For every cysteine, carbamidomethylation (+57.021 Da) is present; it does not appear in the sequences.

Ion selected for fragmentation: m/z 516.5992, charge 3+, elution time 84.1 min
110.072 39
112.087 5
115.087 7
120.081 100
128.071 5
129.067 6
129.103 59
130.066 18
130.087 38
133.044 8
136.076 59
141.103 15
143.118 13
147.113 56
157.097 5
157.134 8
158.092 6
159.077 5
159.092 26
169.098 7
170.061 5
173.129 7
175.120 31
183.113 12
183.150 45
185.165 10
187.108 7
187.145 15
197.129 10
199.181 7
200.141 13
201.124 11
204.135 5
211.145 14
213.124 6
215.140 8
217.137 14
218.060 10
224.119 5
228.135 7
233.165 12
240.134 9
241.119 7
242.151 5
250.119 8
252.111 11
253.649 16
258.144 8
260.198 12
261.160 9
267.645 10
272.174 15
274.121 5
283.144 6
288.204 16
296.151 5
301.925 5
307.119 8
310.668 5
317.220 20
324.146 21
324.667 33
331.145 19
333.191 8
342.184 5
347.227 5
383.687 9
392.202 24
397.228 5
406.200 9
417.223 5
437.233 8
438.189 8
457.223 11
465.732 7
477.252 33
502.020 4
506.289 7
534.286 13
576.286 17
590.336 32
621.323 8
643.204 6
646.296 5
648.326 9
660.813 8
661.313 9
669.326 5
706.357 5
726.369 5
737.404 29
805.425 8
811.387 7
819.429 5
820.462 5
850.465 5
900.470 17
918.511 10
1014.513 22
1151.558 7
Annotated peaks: 147.113 y1; 260.198 y2; 317.220 y3; 477.252 y4; 590.336 y5; 737.404 y6; 900.470 y7; 1014.513 y8; 1151.558 y9; 576.286 y9++; 669.326 y10++; 211.145 b2; 397.228 b3; 534.286 b4; 267.645 b4++; 648.326 b5; 324.667 b5++; 811.387 b6; 406.200 b6++; 129.103 y1-H2O; 130.087 y1-NH3; 660.813 y10-NH3++; 183.150 a2; 506.289 a4; 218.060 CG internal; 233.165 FL-CO internal; 252.111 HN internal; 261.160 FL internal; 274.121 LC internal; 296.151 WH-CO internal; 324.146 WH internal; 331.145 LCG internal; 437.233 LWH internal; 438.189 WHN internal; 110.072 imm(H); 120.081 imm(F); 133.044 imm(C(cam)); 136.076 imm(Y); 159.092 imm(W); 661.313 y10-NH3++ M+1
Call: PLWHNYFLCGLK [99%]
Mods: only the fixed ones; Elemental formula: C75H106N18O16S; Calculated mass: 1546.7755 Da; Cleavages seen: 10 of 11; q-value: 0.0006; From protein: N-acetylgalactosamine kinase (GALK2, Q01415); Residues the ladder does not order: P1-L2

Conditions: Biological source: Homo sapiens. Sample conditions: time: 7 h; method: label-free. Proteins were cut into peptides with trypsin. Fragmentation = HCD.